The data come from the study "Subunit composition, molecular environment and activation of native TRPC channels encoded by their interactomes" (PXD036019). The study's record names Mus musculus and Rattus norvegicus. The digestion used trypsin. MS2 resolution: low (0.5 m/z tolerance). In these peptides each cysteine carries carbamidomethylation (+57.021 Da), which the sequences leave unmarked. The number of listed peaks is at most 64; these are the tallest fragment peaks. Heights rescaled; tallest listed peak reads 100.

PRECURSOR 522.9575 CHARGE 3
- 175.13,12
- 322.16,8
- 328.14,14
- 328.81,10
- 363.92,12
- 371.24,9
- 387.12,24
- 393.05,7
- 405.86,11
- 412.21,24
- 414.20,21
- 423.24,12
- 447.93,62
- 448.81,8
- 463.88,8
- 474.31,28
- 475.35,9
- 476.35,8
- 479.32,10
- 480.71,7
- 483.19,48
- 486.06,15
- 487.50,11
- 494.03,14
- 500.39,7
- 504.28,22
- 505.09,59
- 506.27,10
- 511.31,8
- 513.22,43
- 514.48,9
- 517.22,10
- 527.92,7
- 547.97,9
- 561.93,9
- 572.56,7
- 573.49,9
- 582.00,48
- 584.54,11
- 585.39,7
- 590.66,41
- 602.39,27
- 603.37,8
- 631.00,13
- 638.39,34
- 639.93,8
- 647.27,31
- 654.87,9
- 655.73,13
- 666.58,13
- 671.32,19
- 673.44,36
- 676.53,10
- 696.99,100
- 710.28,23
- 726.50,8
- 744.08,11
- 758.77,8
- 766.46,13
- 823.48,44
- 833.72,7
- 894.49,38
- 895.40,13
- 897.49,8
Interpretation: [Gln->pyro-Glu]-QREAELLAAQSLVR (confident, 99%)
Modifications: cyclisation to pyroglutamate on the N-terminus
Formula: C67H115N21O22
Theoretical neutral mass: 1565.8526 Da
Precursor error: -1.2 ppm
Intensity explained: 54%
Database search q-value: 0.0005
Precursor neutral mass: 1565.851 Da
Order taken from the database: Q1-L6
What each peak is:
- 175.13,12 (y1)
- 322.16,8 (?)
- 328.14,14 (?)
- 328.81,10 (?)
- 363.92,12 (?)
- 371.24,9 (?)
- 387.12,24 (?)
- 393.05,7 (?)
- 405.86,11 (?)
- 412.21,24 (b7++)
- 414.20,21 (?)
- 423.24,12 (?)
- 447.93,62 (b8++)
- 448.81,8 (?)
- 463.88,8 (?)
- 474.31,28 (y4)
- 475.35,9 (y4 iso1)
- 476.35,8 (?)
- 479.32,10 (?)
- 480.71,7 (?)
- 483.19,48 (b9++)
- 486.06,15 (y9++ or y13+++)
- 487.50,11 (?)
- 494.03,14 (?)
- 500.39,7 (?)
- 504.28,22 (?)
- 505.09,59 (?)
- 506.27,10 (?)
- 511.31,8 (?)
- 513.22,43 (?)
- 514.48,9 (?)
- 517.22,10 (parent-H2O+++)
- 527.92,7 (?)
- 547.97,9 (?)
- 561.93,9 (?)
- 572.56,7 (?)
- 573.49,9 (?)
- 582.00,48 (b11-H2O++)
- 584.54,11 (?)
- 585.39,7 (?)
- 590.66,41 (b11++)
- 602.39,27 (y5)
- 603.37,8 (y5 iso1)
- 631.00,13 (?)
- 638.39,34 (b12-H2O++)
- 639.93,8 (?)
- 647.27,31 (b12++)
- 654.87,9 (?)
- 655.73,13 (?)
- 666.58,13 (?)
- 671.32,19 (?)
- 673.44,36 (y6)
- 676.53,10 (?)
- 696.99,100 (b13++)
- 710.28,23 (b6)
- 726.50,8 (?)
- 744.08,11 (?)
- 758.77,8 (?)
- 766.46,13 (?)
- 823.48,44 (b7)
- 833.72,7 (?)
- 894.49,38 (b8)
- 895.40,13 (b8 iso1)
- 897.49,8 (?)